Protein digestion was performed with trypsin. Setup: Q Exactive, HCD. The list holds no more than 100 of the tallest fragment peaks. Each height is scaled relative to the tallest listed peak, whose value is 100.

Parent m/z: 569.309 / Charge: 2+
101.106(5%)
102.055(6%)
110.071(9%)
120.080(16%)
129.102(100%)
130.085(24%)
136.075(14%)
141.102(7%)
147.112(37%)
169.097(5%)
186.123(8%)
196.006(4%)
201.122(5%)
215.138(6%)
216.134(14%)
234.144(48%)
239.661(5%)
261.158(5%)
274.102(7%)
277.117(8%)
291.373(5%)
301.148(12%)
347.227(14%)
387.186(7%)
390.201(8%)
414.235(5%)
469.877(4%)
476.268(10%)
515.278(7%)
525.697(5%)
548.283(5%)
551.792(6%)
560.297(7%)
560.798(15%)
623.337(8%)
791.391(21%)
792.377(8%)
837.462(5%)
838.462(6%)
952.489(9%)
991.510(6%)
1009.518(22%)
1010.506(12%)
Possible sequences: {"KGDTLFELSK": 0.99}
PTMs: none | Formula: C51H84N12O17 | Share of listed intensity explained: 82% | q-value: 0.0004 | Neutral mass: 1136.603 Da
Explained peaks: 129.102 is y1-H2O+ | 234.144 is y2+ | 147.112 is y1+ | 130.085 is y1-NH3+ | 1009.518 is y9+ | 791.391 is b7+ | 120.080 is F immonium | 560.798 is p-NH3++ | 347.227 is y3+ | 216.134 is y2-H2O+ | 301.148 is b3+ | 476.268 is y4+ | 952.489 is y8+ | 186.123 is b2+ | 277.117 is internal FE | 390.201 is internal LFE | 623.337 is y5+ | 387.186 is internal GDTL | 515.278 is b5+ | 274.102 is internal GDT | 560.297 is p-H2O++ | 991.510 is b9+ | 102.055 is E immonium | 215.138 is internal TL | 837.462 is y7+ | 201.122 is internal LS | 169.097 is b2-NH3+ | 261.158 is internal LF | 101.106 is a1+